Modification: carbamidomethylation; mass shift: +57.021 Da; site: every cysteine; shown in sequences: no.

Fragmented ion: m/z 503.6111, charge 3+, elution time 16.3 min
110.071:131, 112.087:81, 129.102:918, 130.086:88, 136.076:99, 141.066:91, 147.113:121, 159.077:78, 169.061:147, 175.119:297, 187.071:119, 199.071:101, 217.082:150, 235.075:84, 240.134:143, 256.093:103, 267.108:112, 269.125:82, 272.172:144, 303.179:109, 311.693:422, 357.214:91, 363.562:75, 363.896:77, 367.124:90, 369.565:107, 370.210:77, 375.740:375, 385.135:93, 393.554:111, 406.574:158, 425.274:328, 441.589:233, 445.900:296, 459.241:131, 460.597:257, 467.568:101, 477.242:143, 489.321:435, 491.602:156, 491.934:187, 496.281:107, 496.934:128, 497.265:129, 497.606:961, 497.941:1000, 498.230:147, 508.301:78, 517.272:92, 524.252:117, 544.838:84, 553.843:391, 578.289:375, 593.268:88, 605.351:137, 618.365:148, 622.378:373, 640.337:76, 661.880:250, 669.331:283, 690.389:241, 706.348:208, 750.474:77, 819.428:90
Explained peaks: 112.087 = immonium R-NH3 | 159.077 = a2+ | 169.061 = b2-H2O+ | 175.119 = y1+ | 187.071 = b2+ | 199.071 = SE-H2O internal | 217.082 = SE internal | 256.093 = b3-H2O+ | 272.172 = y2+ | 303.179 = y5-NH3++ | 311.693 = y5++ | 357.214 = EKV internal | 375.740 = y6++ | 385.135 = b4-H2O+ | 425.274 = y7++ | 441.589 = y11+++ | 460.597 = y12+++ | 489.321 = y8++ | 497.606 = precursor-H2O+++ | 497.941 = precursor-H2O+++ isotope | 508.301 = y4-NH3+ | 544.838 = y9-H2O++ | 553.843 = y9++ | 605.351 = y5-NH3+ | 618.365 = y10++ | 622.378 = y5+ | 661.880 = y11++ | 690.389 = y12++ | 750.474 = y6+
Candidate: EGSEEKVKPPRPR
Match confidence: 99%
Other possibilities: none in contention
Monoisotopic mass: 1507.8107 Da; Mass error: +0.5 ppm; Matched intensity: 57%; Bonds covered: 10 of 12; Organism: Homo sapiens; Residues whose order the peaks leave open: P9-R11

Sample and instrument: Source species: Homo sapiens. Conditions of this sample: clinical group: histologically normal; time: adult; material: frontal cortex; extract: basic reversed-phase peptide fractionation; method: basic reversed-phase fractionation, LTQ Orbitrap Elite; fraction: 04. Digest: trypsin. MS2 fragmentation method: HCD.